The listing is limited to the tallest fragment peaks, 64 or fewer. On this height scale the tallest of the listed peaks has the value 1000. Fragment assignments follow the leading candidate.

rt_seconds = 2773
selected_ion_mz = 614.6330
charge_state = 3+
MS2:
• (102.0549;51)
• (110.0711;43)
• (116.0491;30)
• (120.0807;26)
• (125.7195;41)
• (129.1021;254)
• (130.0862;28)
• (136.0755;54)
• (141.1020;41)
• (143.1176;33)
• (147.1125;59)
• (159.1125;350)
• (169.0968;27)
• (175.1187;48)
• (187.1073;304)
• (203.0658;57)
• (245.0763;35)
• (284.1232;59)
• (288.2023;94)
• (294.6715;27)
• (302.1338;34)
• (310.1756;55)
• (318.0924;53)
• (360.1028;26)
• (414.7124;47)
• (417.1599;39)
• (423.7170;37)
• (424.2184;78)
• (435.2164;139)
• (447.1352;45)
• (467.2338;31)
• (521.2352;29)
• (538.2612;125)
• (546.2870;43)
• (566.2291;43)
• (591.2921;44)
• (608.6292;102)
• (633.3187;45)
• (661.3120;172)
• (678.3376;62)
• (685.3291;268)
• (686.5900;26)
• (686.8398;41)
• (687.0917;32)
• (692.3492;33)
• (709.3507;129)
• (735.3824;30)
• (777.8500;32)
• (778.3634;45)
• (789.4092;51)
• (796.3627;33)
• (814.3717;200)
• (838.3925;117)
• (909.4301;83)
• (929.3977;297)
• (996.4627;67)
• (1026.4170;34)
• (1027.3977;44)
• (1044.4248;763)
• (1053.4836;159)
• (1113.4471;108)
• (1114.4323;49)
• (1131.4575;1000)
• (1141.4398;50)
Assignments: 175.1187 y1; 288.2023 y2; 546.2870 y4; 709.3507 y5; 838.3925 y6; 909.4301 y7; 996.4627 y8; 1053.4836 y9; 591.2921 y10++; 435.2164 b3; 661.3120 b5; 789.4092 b6; 423.7170 b7++; 467.2338 b8++; 777.8500 b13++; 414.7124 b7-H2O++; 633.3187 a5; 608.6292 precursor-H2O+++; 102.0549 imm. E; 120.0807 imm. F; 136.0755 imm. Y
Call: RFMPEKGSAEYEELR (confidence 99%)
Mods: none
Chemical formula: C80H124N22O26S
Intensity explained: 24%
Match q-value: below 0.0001

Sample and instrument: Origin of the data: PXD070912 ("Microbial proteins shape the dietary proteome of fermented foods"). Sample details: material: tempeh; extract: SDS lysate, S-Trap tryptic peptides. Digested with trypsin. Setup: Orbitrap Exploris 480, HCD.